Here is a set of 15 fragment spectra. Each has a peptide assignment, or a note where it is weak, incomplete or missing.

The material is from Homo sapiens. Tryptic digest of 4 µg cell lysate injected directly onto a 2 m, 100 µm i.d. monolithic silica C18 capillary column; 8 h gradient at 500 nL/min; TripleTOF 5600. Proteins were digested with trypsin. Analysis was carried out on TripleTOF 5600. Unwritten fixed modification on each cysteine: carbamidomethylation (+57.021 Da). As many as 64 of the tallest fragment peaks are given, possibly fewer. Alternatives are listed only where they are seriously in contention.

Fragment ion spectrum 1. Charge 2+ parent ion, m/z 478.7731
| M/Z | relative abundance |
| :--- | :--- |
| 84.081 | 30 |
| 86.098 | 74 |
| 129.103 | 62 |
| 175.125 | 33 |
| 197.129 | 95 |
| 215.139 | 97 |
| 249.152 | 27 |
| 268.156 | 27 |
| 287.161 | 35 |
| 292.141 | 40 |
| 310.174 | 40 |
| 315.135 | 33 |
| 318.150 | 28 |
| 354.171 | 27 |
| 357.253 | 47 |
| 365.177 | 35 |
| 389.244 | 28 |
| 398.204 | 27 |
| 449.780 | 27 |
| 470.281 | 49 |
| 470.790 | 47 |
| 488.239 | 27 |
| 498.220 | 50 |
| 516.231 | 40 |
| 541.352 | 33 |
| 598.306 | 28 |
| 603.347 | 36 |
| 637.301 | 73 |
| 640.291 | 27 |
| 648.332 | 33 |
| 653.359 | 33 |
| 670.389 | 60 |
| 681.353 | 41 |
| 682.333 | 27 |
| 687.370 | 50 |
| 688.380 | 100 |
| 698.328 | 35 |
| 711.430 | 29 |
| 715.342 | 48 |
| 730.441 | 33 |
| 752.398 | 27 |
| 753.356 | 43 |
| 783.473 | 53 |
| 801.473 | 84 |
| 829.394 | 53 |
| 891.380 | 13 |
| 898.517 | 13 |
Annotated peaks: nothing assigned
Call: not identified

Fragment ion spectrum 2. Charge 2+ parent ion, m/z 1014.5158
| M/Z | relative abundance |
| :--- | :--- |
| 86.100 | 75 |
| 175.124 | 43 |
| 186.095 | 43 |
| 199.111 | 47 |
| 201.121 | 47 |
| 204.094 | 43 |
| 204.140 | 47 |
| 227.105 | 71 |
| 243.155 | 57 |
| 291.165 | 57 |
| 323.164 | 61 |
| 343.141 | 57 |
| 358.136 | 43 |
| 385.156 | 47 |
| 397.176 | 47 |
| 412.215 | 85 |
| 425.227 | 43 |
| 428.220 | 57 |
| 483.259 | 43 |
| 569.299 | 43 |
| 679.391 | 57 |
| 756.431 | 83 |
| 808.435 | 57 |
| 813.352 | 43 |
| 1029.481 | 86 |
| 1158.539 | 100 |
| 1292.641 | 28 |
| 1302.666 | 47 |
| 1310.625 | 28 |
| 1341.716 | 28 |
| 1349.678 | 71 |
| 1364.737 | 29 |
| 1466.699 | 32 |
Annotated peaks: nothing assigned
Call: no reliable match

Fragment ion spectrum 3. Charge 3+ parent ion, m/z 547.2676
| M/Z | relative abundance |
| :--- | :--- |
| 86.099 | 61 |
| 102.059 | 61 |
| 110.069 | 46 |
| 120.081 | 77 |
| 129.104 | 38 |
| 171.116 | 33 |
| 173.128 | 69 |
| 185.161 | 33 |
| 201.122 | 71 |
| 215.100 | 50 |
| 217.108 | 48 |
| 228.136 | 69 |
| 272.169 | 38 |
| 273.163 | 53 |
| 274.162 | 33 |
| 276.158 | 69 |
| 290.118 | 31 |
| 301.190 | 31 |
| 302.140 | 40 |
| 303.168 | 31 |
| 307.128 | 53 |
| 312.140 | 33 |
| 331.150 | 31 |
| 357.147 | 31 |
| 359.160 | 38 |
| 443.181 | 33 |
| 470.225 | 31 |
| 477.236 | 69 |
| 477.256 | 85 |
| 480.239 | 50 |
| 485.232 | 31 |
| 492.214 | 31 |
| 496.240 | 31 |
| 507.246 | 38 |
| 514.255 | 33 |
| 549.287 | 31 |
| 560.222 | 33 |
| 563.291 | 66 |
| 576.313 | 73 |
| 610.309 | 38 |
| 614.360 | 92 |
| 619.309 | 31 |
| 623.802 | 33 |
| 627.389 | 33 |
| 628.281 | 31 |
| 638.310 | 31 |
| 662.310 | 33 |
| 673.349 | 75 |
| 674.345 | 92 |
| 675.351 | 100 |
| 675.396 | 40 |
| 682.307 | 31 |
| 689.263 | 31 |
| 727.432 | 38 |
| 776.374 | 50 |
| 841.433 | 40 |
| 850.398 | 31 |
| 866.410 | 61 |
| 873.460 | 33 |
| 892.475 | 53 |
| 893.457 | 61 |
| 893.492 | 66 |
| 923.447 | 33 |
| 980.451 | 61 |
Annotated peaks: nothing assigned
Call: no confident match

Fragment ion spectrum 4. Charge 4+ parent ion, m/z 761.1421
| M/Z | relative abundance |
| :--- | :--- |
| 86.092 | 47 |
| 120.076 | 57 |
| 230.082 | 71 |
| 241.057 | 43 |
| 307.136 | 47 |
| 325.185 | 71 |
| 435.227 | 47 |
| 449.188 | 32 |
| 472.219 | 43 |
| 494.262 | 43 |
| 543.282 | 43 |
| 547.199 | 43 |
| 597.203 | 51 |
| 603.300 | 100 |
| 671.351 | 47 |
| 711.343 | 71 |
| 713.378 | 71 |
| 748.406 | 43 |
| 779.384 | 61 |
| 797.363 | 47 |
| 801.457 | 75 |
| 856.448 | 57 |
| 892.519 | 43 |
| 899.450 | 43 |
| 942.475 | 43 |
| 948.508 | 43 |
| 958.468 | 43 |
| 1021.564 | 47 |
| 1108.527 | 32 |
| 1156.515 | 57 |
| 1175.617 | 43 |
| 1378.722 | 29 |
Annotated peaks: y(8) at 801.46, y(9) at 948.51, y(10) at 1108.53, y(11)(2+) at 603.30, b(7) at 892.52, y(7)-17 at 713.38
Call: LWHQLTLQVLDFVQDPCFAQGDGLIK
Reliability: 60%

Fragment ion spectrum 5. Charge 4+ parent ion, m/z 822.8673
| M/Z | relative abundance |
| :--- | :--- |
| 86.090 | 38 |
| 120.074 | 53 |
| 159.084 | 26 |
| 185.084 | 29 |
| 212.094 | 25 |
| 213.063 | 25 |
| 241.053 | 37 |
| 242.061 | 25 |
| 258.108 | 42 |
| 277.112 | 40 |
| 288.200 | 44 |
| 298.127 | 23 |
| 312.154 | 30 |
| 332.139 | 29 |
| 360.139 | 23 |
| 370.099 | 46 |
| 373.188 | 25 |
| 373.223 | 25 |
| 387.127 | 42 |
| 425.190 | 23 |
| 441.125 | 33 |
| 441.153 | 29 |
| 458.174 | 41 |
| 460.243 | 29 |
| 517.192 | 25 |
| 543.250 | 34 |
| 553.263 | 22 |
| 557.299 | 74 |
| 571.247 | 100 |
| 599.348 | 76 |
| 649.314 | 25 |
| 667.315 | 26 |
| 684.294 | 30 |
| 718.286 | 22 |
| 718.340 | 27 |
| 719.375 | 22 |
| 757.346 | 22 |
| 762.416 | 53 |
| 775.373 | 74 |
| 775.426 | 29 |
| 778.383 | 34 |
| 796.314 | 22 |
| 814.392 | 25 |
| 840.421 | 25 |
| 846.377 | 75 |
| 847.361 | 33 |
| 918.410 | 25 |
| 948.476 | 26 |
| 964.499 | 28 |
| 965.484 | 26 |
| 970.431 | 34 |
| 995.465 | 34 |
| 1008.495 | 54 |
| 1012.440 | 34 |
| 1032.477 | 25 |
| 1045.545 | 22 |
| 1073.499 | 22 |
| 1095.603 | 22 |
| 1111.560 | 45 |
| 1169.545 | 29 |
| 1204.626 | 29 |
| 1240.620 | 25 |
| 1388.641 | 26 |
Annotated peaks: nothing assigned
Call: none found

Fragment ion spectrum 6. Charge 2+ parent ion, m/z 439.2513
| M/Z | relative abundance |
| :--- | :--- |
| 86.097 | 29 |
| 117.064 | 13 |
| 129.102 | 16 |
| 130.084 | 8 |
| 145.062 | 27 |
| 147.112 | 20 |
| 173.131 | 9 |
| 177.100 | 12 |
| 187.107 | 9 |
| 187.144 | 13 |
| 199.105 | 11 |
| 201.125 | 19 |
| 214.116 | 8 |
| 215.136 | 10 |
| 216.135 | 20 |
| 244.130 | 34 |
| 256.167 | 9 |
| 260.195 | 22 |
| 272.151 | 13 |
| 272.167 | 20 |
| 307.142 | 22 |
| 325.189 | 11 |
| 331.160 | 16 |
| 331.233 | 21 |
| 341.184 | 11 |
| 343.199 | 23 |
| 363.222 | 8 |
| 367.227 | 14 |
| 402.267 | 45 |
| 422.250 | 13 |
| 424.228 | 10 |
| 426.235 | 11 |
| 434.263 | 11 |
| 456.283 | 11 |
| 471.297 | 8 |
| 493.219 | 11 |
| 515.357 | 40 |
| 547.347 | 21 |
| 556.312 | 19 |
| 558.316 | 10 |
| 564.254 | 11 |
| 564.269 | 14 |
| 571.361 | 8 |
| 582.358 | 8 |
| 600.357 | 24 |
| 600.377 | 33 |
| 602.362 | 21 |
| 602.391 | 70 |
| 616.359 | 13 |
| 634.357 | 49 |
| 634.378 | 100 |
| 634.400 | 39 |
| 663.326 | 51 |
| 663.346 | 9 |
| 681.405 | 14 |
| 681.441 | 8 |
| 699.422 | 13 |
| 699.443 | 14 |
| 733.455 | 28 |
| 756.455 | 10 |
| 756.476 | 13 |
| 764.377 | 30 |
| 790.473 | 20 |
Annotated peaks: nothing assigned
Call: unknown

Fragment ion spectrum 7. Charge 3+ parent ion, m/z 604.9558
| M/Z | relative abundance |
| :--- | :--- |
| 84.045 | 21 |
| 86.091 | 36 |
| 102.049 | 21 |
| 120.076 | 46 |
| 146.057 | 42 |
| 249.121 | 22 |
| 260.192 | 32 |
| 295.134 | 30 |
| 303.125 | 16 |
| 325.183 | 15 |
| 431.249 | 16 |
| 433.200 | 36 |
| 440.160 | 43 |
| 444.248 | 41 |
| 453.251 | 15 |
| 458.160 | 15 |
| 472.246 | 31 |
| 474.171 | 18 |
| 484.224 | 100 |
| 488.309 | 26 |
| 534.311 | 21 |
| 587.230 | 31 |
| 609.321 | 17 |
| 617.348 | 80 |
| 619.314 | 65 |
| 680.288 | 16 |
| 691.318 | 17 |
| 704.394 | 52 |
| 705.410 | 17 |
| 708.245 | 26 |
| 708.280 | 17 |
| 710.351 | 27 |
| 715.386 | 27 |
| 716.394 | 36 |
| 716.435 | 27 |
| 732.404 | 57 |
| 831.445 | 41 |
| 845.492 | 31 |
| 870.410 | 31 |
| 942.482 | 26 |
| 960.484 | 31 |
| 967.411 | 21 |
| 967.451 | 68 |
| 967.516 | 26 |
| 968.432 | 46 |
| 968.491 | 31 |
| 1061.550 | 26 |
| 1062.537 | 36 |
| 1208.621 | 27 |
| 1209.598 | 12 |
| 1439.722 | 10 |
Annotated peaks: nothing assigned
Call: unidentified

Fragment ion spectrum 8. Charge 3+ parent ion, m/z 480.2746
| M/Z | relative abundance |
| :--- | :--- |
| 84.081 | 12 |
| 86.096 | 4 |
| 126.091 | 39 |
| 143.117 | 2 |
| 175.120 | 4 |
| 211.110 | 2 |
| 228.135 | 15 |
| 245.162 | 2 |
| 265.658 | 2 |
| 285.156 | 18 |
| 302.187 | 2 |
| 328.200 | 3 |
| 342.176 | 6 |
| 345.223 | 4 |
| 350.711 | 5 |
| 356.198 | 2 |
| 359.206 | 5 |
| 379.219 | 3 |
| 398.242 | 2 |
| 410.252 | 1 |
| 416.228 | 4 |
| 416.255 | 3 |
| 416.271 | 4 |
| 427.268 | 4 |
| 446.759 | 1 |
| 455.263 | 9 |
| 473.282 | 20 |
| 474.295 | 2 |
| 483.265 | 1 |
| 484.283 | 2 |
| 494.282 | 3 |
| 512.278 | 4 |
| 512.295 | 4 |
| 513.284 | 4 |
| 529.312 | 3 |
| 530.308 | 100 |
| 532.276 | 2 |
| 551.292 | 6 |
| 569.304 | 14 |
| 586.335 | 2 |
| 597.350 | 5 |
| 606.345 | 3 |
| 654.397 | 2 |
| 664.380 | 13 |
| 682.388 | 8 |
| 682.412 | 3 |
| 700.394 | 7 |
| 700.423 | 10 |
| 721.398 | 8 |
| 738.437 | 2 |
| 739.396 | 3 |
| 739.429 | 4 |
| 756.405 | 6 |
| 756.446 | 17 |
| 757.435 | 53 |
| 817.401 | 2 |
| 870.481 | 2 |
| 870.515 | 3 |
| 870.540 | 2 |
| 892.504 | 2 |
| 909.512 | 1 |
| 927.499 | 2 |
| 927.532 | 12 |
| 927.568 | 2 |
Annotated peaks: nothing assigned
Call: no confident match

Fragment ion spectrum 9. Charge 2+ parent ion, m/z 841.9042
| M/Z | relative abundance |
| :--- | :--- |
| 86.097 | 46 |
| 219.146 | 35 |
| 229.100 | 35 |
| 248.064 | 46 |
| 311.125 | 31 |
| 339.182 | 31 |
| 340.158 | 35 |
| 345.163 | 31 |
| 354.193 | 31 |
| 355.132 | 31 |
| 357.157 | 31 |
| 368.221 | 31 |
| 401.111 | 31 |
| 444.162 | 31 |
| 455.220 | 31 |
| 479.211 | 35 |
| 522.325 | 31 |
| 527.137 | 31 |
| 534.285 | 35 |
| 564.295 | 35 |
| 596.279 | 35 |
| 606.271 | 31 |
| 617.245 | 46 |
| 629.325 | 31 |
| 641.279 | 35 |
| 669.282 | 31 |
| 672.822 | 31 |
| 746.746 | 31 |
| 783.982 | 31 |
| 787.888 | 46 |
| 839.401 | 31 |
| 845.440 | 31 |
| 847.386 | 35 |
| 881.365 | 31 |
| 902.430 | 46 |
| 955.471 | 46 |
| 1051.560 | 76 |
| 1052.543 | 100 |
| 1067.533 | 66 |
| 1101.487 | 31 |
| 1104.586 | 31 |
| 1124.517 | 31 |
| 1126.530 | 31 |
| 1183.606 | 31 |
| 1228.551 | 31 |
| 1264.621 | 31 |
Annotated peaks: nothing assigned
Call: no reliable match

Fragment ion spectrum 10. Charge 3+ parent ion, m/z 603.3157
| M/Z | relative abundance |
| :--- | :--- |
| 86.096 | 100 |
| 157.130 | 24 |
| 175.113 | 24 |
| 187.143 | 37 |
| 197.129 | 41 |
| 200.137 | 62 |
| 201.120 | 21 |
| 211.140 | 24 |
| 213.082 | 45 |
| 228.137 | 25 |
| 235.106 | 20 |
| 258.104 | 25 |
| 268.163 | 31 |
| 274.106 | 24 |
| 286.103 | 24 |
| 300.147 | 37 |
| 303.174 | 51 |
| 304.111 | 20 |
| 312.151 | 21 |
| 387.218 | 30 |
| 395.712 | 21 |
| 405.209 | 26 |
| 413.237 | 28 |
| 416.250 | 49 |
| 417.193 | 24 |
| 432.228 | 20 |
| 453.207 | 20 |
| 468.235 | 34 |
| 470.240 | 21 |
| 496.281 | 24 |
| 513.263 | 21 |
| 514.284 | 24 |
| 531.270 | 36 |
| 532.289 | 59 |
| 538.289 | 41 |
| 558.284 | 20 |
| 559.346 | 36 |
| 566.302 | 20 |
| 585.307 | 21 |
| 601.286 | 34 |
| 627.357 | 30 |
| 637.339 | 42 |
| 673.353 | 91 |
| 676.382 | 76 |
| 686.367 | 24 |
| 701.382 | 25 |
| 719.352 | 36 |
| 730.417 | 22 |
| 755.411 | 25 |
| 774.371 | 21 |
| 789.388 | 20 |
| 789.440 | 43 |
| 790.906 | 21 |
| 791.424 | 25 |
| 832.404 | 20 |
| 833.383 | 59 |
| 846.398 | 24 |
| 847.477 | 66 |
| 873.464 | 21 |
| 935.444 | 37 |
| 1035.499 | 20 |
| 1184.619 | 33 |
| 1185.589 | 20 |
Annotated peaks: nothing assigned
Call: not identified

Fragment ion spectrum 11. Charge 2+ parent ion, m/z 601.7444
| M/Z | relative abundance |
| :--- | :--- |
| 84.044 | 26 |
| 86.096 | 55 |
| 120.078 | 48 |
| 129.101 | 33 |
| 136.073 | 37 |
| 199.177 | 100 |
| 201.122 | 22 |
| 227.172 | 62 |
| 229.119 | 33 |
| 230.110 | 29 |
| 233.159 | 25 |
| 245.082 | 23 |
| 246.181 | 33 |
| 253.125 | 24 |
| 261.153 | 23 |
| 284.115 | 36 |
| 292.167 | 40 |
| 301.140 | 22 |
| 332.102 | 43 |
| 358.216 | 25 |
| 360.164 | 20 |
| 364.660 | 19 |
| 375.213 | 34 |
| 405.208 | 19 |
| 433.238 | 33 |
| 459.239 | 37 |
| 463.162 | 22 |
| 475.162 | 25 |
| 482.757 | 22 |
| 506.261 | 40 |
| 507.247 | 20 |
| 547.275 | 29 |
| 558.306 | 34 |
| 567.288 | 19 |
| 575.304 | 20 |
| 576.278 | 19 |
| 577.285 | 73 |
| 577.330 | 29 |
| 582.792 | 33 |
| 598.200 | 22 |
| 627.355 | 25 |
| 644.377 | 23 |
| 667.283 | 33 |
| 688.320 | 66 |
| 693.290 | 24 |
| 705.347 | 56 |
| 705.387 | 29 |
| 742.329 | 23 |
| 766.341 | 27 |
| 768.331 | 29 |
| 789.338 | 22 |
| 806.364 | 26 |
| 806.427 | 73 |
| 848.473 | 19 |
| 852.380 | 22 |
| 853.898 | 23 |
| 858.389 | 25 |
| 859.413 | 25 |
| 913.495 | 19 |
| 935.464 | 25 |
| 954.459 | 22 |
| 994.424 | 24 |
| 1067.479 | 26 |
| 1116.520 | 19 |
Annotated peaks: nothing assigned
Call: unknown

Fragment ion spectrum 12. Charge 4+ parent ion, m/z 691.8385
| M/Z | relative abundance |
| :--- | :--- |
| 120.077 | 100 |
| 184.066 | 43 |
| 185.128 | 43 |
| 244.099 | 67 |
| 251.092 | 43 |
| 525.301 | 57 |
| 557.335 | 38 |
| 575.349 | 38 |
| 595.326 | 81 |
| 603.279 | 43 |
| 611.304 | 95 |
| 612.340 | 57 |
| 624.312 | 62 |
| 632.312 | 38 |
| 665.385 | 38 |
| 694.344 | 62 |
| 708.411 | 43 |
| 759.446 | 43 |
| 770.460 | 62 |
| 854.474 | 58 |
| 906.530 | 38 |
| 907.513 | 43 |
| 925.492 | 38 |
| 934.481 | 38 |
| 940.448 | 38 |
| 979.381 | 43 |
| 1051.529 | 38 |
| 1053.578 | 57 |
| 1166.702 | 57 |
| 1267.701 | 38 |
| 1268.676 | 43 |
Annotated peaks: nothing assigned
Call: none found

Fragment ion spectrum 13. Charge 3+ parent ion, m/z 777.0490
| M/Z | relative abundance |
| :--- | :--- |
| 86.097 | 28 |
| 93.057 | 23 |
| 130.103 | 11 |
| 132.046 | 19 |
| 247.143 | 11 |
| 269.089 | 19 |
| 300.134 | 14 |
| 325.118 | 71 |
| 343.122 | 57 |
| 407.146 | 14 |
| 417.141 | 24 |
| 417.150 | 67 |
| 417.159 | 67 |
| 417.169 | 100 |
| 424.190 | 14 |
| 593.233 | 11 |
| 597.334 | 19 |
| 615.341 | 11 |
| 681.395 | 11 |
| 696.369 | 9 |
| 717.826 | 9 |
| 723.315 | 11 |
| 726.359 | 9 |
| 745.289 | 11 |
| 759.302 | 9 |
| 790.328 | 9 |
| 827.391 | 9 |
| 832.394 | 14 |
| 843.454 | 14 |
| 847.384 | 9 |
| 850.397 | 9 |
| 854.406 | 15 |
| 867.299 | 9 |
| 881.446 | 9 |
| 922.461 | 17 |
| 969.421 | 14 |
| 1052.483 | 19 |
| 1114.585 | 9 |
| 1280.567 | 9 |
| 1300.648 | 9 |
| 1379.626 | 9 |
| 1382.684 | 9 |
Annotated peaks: y(6) at 696.37, y(8) at 922.46, b(8) at 847.38, L/I immonium at 86.10
Call: AAAEDEFLPPPRLPELFDSSK
Reliability: 55%

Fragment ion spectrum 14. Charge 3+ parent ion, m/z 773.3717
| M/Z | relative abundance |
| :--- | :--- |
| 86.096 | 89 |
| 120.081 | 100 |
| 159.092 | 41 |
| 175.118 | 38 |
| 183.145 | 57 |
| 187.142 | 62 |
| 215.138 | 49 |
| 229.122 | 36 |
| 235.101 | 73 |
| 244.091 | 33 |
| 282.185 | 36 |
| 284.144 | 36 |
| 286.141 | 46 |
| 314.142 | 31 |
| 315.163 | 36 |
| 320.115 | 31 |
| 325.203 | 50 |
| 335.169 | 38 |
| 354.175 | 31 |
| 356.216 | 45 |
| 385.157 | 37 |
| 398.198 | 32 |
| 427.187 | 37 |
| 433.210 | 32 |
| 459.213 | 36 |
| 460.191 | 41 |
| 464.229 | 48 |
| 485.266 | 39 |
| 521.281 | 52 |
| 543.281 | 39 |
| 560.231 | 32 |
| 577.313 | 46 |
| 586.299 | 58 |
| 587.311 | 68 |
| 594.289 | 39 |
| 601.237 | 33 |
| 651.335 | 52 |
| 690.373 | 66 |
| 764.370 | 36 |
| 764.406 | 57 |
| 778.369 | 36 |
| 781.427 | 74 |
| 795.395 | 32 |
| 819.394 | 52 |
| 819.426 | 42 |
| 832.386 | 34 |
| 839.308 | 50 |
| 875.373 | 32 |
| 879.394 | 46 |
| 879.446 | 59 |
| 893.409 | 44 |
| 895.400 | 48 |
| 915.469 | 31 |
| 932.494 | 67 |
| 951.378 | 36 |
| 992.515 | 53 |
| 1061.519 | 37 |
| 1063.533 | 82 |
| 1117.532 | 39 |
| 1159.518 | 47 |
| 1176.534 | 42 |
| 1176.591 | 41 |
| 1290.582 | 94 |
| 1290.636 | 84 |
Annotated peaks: nothing assigned
Call: not identified

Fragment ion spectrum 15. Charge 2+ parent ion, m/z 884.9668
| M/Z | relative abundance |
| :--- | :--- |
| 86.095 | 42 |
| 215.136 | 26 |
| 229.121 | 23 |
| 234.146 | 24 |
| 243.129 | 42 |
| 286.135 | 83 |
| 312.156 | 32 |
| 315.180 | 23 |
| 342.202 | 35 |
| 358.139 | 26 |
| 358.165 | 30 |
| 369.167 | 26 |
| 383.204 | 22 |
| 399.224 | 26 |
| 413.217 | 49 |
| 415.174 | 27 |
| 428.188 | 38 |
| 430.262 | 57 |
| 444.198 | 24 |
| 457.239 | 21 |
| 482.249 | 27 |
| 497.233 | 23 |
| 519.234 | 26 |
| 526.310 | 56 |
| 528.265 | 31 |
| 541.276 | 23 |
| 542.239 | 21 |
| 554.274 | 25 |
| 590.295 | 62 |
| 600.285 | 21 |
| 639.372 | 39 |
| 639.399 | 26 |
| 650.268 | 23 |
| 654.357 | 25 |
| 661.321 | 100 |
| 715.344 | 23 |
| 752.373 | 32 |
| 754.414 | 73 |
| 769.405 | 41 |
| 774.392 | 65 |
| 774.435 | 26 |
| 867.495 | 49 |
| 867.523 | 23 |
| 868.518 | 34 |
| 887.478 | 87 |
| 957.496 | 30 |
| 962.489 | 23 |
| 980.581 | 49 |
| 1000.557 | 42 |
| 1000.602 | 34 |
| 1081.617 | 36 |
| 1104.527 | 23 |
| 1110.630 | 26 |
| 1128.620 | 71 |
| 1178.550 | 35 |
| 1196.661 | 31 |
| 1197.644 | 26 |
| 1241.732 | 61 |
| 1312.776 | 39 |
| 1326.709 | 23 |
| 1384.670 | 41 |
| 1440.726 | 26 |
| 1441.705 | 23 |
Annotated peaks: nothing assigned
Call: no reliable match